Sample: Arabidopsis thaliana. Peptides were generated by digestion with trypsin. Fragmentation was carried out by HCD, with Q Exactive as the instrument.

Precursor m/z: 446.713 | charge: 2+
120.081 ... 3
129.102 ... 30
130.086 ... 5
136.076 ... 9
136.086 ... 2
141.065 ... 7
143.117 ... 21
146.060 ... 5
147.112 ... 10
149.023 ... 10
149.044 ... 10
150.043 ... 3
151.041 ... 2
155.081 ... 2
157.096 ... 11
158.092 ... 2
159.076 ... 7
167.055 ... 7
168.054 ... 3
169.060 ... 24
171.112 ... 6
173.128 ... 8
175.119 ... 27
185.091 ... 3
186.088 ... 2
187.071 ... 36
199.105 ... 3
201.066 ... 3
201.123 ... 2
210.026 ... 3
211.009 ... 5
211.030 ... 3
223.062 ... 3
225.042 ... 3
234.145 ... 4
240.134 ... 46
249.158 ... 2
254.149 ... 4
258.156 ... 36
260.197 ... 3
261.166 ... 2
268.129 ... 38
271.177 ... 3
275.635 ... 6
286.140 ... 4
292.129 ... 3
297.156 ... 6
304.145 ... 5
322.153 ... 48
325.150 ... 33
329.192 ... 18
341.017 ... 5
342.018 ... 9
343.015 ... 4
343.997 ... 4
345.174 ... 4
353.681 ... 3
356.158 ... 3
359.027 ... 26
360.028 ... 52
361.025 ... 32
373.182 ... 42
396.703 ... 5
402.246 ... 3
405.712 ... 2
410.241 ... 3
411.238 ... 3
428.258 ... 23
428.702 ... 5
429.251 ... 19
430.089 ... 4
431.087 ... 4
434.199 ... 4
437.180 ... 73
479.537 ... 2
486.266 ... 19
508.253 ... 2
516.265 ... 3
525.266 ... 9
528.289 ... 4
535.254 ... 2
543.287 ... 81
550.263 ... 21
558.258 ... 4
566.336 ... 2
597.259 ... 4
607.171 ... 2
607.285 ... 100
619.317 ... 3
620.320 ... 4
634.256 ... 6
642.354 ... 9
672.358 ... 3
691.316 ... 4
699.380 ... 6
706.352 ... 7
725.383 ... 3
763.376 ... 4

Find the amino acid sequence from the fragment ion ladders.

Precursor record: m/z 446.713 | charge 2+ | neutral mass 891.411 Da.

Stepping through the y ions from the C-terminus, beginning from water plus a proton (19.018):
y1 175.119: +156.101 = R
y2 322.153: +147.034 = M(+15.99)
y3 437.180: +115.027 = a gap consistent with D
y4 550.263: +113.083 = L/I
y5 607.285: +57.022 = G
y6 706.352: +99.067 = V
y7 763.376: +57.024 = G
The last y ion falls 129.04 short of MH+, which corresponds to E

b series from the N-terminal end, starting value H+ (1.007):
b? 187.071: +186.064 = a gap (could be W, or A + D, or E + G, in either order)
b? 286.140: +99.069 = V

Partial sequence: EGVGL<gap 115.027>M[+15.9949]R. Leu and Ile weigh the same, so both are written L.

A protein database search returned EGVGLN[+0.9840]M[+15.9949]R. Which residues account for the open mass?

115.027: N[+0.9840], 115.027 by calculation
The whole peptide comes to 891.412 Da, against 891.411 measured.

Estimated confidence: 0.99
Assignments:
y1-NH3	158.09
a2	159.08
b2-H2O	169.06
y1	175.12
b2	187.07
y2-CH4SO	258.16
b3-H2O	268.13
y4 2+	275.64
b3	286.14
y5 2+	304.15
y2	322.15
b4-H2O	325.15
y6 2+	353.68
y3-CH4SO	373.18
y3	437.18
y4-CH4SO	486.27
y5-CH4SO	543.29
y4	550.26
y5	607.29
y6-CH4SO	642.35
y7-CH4SO	699.38
y6	706.35
y7	763.38